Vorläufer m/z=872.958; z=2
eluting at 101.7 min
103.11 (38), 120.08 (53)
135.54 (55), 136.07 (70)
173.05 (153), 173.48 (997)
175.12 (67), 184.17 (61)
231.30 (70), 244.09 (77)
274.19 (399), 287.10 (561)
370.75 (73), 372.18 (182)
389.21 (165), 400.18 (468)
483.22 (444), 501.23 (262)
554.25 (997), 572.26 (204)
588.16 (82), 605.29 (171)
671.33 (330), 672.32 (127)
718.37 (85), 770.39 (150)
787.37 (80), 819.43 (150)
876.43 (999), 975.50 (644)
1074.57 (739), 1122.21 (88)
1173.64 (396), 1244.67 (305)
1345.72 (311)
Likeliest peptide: (carb)-ENLTAVVVGTITDDVR, probability 90%
Monoisotopic mass: 1743.9003 Da | Backbone bonds with an ion: 14 of 15 | Measured neutral mass: 1743.901 Da | Order not shown by the fragments: T12-D13
Assignments:
103.11 (38) "unassigned", 120.08 (53) "unassigned"
135.54 (55) "unassigned", 136.07 (70) "unassigned"
173.05 (153) "b1", 173.48 (997) "unassigned"
175.12 (67) "y1", 184.17 (61) "unassigned"
231.30 (70) "unassigned", 244.09 (77) "unassigned"
274.19 (399) "y2", 287.10 (561) "b2"
370.75 (73) "unassigned", 372.18 (182) "a3"
389.21 (165) "y3", 400.18 (468) "b3"
483.22 (444) "b4-H2O", 501.23 (262) "b4"
554.25 (997) "b5-H2O", 572.26 (204) "b5"
588.16 (82) "unassigned", 605.29 (171) "y5"
671.33 (330) "b6", 672.32 (127) "unassigned"
718.37 (85) "y6", 770.39 (150) "b7"
787.37 (80) "unassigned", 819.43 (150) "y7"
876.43 (999) "y8", 975.50 (644) "y9"
1074.57 (739) "y10", 1122.21 (88) "unassigned"
1173.64 (396) "y11", 1244.67 (305) "y12"
1345.72 (311) "y13"

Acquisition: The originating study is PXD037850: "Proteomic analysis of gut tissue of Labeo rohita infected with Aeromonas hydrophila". The sample was taken from Labeo rohita. Sample details: material: intestine tissue; treatment: vehicle (PBS injection); time: 48 hours post infection. Proteolysis was carried out with trypsin. MS instrument: Orbitrap Fusion | fragmentation: HCD.